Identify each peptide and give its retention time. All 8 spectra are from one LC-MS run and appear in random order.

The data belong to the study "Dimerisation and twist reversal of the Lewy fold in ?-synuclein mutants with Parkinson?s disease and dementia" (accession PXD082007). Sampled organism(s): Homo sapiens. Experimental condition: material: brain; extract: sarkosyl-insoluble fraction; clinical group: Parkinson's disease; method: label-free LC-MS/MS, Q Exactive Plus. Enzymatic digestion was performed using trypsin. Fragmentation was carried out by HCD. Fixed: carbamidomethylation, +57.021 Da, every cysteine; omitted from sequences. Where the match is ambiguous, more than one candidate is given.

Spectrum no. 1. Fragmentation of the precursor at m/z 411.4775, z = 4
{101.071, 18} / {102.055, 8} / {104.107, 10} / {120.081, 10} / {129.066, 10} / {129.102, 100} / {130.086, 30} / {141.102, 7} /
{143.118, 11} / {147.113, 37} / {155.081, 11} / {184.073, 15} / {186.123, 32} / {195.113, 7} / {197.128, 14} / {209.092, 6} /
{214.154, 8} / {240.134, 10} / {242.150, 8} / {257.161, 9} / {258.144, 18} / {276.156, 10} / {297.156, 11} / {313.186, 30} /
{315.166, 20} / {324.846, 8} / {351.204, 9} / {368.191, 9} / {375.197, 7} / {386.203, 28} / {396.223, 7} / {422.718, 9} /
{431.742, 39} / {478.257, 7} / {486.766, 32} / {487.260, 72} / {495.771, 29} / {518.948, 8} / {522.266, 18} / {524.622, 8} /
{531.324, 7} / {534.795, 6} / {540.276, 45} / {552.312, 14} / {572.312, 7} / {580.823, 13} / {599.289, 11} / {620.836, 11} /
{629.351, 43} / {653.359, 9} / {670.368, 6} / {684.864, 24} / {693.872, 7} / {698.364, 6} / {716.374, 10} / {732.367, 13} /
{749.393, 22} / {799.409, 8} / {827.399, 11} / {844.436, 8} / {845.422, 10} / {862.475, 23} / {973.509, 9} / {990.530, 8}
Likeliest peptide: AGKEPGLQIW(+31.99)RVEK - fairly high
Peak identities: 147.113 y1, 276.156 y2, 531.324 y4, 749.393 y5, 375.197 y5++, 862.475 y6, 431.742 y6++, 990.530 y7, 495.771 y7++, 552.312 y8++, 580.823 y9++, 629.351 y10++, 693.872 y11++, 524.622 y13+++, 129.066 b2, 257.161 b3, 386.203 b4, 540.276 b6, 653.359 b7, 129.102 y1-H2O, 130.086 y1-NH3, 258.144 y2-H2O, 732.367 y5-NH3, 973.509 y7-NH3, 486.766 y7-H2O++, 487.260 y7-NH3++, 572.312 y9-NH3++, 620.836 y10-NH3++, 684.864 y11-H2O++, 240.134 b3-NH3, 120.081 b3-H2O++, 368.191 b4-H2O, 522.266 b6-H2O, 101.071 a2, 155.081 internal-PG, 186.123 internal-GK, 214.154 internal-LQ-CO, 242.150 internal-LQ, 297.156 internal-GKE-H2O, 315.166 internal-GKE, 396.223 internal-PGLQ, 102.055 immonium E
Recorded at 80.6 min

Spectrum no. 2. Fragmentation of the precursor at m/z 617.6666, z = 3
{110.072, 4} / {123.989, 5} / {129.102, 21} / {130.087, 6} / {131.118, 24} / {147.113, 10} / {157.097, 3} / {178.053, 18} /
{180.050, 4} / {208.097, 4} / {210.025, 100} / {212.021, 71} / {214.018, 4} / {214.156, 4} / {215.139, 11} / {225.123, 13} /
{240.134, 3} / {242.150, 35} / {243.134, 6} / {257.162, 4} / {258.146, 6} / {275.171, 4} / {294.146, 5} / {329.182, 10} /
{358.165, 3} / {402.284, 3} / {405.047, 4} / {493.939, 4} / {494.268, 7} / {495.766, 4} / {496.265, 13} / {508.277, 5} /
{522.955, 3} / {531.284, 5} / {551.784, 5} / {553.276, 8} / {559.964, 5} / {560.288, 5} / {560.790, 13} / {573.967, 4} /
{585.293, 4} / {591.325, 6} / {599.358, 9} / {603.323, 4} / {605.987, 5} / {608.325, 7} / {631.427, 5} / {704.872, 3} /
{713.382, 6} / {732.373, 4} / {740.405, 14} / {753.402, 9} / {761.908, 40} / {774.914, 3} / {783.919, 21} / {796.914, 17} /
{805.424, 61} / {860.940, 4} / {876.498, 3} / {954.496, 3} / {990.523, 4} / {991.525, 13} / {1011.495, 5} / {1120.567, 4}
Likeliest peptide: LQSPSR(+0.98)ARGPGGSPGGLQK - fairly high
Peak identities: 147.113 y1, 275.171 y2, 591.325 y13++, 713.382 y15++, 761.908 y16++, 508.277 y16+++, 805.424 y17++, 242.150 b2, 329.182 b3, 732.373 b16++, 129.102 y1-H2O, 130.087 y1-NH3, 257.162 y2-H2O, 258.146 y2-NH3, 704.872 y15-NH3++, 753.402 y16-NH3++, 796.914 y17-NH3++, 860.940 y18-NH3++, 225.123 b2-NH3, 214.156 a2
Recorded at 36.9 min

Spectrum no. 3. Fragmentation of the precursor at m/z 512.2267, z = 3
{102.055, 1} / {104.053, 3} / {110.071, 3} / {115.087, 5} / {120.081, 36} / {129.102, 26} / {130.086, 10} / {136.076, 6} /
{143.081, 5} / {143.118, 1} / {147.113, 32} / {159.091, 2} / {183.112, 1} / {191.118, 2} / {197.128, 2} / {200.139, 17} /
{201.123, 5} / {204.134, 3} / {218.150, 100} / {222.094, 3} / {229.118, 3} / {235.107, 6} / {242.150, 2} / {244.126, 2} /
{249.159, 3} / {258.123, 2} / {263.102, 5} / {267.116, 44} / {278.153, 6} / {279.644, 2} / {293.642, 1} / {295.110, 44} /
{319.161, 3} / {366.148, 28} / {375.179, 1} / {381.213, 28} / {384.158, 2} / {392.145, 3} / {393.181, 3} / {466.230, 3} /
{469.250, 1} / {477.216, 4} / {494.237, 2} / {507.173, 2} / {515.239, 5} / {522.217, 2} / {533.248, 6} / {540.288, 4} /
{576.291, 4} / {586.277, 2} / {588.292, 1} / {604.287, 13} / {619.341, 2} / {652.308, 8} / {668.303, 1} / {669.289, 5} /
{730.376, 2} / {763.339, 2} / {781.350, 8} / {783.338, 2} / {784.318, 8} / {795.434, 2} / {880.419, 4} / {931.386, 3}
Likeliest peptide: RM(+15.99)AGTAFDFEN(+0.98)MK - high
Peak identities: 147.113 y1, 278.153 y2, 393.181 y3, 522.217 y4, 669.289 y5, 784.318 y6, 931.386 y7, 375.179 b3, 533.248 b5, 604.287 b6, 129.102 y1-H2O, 130.086 y1-NH3, 469.250 b5-CH4SO, 515.239 b5-H2O, 258.123 b5-H2O++, 540.288 b6-CH4SO, 586.277 b6-H2O, 293.642 b6-H2O++, 576.291 a6, 392.145 internal-DFE, 507.173 internal-DFEN(+0.98), 102.055 immonium E, 104.053 immonium M, 120.081 immonium F
Recorded at 100.4 min

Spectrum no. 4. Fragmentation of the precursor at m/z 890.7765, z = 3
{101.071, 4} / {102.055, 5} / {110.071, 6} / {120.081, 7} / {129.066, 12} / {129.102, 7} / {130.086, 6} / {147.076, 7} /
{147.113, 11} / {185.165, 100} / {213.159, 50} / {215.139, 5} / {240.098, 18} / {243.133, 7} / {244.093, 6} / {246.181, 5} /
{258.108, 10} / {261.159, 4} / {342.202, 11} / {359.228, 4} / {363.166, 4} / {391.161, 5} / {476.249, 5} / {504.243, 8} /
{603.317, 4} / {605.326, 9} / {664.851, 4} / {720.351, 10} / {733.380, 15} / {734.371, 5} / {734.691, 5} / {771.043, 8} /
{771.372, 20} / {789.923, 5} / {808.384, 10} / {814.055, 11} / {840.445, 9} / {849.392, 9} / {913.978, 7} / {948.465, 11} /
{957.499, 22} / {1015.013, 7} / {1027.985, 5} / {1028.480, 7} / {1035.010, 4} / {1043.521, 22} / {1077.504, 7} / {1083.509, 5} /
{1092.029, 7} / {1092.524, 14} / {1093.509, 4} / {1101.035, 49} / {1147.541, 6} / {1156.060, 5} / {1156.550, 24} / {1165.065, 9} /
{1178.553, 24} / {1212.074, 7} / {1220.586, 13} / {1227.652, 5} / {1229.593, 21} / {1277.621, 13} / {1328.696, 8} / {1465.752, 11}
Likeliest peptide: VIEQN(+0.98)GDSFTIHTNSSLRNYFVK - high
Peak identities: 147.113 y1, 246.181 y2, 1227.652 y10, 1328.696 y11, 664.851 y11++, 1465.752 y12, 733.380 y12++, 789.923 y13++, 840.445 y14++, 913.978 y15++, 957.499 y16++, 1015.013 y17++, 1043.521 y18++, 1101.035 y19++, 1165.065 y20++, 1229.593 y21++, 213.159 b2, 342.202 b3, 129.102 y1-H2O, 130.086 y1-NH3, 605.326 y10-H2O++, 1035.010 y18-NH3++, 1092.029 y19-H2O++, 1092.524 y19-NH3++, 1156.060 y20-H2O++, 1156.550 y20-NH3++, 1220.586 y21-H2O++, 1277.621 y22-NH3++, 185.165 a2, 215.139 internal-TI, 240.098 internal-EQ-H2O, 243.133 internal-IE, 244.093 internal-QN(+0.98), 258.108 internal-EQ, 101.071 immonium Q, 102.055 immonium E, 110.071 immonium H, 120.081 immonium F
Recorded at 138.4 min

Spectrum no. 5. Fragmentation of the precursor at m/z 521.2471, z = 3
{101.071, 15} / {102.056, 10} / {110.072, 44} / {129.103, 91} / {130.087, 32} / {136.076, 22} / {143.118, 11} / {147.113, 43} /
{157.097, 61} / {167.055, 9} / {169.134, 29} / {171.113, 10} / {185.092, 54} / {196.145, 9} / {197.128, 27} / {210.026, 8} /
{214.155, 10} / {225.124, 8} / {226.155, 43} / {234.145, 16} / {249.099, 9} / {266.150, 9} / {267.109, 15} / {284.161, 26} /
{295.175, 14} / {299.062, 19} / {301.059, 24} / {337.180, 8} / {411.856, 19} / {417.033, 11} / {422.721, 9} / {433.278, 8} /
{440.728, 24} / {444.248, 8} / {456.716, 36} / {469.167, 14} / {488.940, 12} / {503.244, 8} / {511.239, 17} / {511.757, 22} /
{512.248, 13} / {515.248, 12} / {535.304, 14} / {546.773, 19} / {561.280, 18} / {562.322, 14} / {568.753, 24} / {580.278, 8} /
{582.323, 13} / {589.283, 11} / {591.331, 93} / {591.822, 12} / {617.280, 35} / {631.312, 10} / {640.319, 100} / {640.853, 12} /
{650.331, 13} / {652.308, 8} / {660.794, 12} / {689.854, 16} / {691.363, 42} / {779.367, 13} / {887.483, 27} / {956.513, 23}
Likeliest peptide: QLSPN(+0.98)GGQEDTRMK - high
Peak identities: 147.113 y1, 535.304 y4, 650.331 y5, 779.367 y6, 511.239 y9++, 568.753 y10++, 617.280 y11++, 411.856 y11+++, 660.794 y12++, 129.103 y1-H2O, 130.087 y1-NH3, 225.124 b2-NH3, 580.278 b6-H2O, 101.071 a1, 214.155 a2, 515.248 p-H2O+++, 102.056 immonium E
Recorded at 24.6 min

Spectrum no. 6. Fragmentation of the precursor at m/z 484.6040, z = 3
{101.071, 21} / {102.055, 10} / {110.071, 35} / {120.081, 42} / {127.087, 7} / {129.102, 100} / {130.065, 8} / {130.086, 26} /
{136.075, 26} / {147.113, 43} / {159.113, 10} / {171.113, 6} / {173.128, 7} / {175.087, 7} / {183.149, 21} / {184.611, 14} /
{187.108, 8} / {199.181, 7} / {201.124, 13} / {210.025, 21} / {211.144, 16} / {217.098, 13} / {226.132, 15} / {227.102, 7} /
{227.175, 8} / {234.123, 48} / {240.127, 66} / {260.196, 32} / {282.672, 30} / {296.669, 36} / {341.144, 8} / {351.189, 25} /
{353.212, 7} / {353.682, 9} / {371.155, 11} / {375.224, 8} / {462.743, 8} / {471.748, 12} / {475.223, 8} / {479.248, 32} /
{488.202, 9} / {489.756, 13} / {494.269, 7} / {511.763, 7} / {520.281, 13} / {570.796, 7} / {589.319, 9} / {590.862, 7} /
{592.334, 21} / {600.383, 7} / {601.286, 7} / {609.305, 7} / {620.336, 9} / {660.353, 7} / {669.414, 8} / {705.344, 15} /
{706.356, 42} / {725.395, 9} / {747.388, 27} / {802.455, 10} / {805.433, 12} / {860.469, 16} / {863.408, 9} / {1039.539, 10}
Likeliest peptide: RGHQLLSADVDIK - high
Peak identities: 147.113 y1, 260.196 y2, 375.224 y3, 589.319 y5, 660.353 y6, 747.388 y7, 860.469 y8, 351.189 b3, 479.248 b4, 240.127 b4++, 592.334 b5, 296.669 b5++, 353.212 b6++, 489.756 b9++, 129.102 y1-H2O, 130.086 y1-NH3, 101.071 immonium Q, 110.071 immonium H
Recorded at 70.1 min

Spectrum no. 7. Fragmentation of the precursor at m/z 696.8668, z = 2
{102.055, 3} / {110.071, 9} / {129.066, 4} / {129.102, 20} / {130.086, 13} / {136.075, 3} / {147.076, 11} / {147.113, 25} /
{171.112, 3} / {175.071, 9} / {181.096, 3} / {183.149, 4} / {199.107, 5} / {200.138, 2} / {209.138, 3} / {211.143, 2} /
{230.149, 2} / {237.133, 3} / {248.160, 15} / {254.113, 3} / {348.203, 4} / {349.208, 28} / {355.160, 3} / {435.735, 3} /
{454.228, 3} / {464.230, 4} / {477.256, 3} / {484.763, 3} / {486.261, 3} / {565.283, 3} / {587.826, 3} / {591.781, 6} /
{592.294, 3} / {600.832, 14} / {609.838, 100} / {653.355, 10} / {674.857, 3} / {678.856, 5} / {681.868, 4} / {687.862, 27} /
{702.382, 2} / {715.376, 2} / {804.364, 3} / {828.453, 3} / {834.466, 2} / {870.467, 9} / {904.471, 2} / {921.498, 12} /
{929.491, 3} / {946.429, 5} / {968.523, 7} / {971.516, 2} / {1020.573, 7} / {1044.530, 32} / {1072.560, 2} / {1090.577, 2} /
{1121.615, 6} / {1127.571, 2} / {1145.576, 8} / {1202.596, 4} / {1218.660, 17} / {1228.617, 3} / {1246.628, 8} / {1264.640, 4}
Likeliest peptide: SSPTVSRLTDTTK - high
Peak identities: 147.113 y1, 248.160 y2, 349.208 y3, 464.230 y4, 565.283 y5, 834.466 y7, 921.498 y8, 1020.573 y9, 1121.615 y10, 1218.660 y11, 609.838 y11++, 653.355 y12++, 175.071 b2, 715.376 b7, 828.453 b8, 1044.530 b10, 1145.576 b11, 1246.628 b12, 129.102 y1-H2O, 130.086 y1-NH3, 230.149 y2-H2O, 904.471 y8-NH3, 600.832 y11-H2O++, 254.113 b3-H2O, 355.160 b4-H2O, 454.228 b5-H2O, 1127.571 b11-H2O, 1228.617 b12-H2O, 147.076 a2, 687.862 p-H2O++, 171.112 internal-PT-CO, 181.096 internal-PT-H2O, 199.107 internal-PT
Recorded at 68.3 min

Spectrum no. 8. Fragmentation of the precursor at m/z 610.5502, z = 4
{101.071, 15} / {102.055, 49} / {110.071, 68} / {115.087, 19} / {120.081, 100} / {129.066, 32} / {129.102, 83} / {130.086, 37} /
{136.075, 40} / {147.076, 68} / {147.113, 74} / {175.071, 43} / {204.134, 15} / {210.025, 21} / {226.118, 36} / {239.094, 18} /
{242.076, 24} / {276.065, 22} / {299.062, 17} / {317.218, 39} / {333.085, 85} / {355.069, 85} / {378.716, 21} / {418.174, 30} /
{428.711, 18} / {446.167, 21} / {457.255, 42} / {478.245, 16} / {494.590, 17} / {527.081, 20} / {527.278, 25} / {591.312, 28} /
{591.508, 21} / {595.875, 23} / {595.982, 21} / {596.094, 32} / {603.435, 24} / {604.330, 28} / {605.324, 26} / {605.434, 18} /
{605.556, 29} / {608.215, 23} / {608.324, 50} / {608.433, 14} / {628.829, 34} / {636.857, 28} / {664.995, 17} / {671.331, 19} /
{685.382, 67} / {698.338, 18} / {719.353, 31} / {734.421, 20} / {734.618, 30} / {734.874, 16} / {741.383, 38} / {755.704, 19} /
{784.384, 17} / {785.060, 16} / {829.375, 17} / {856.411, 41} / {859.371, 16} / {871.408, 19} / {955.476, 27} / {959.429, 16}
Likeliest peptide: SSSSVHLMEPQTTVVHN(+0.98)ATDGIK - high
Peak identities: 147.113 y1, 317.218 y3, 604.330 y6, 719.353 y7, 856.411 y8, 428.711 y8++, 955.476 y9, 478.245 y9++, 628.829 y12++, 741.383 y14++, 494.590 y14+++, 871.408 y16++, 755.704 y21+++, 175.071 b2, 698.338 b7, 829.375 b8, 129.102 y1-H2O, 130.086 y1-NH3, 147.076 a2, 527.278 internal-PQTTV, 101.071 immonium Q, 102.055 immonium E, 110.071 immonium H
Recorded at 96.3 min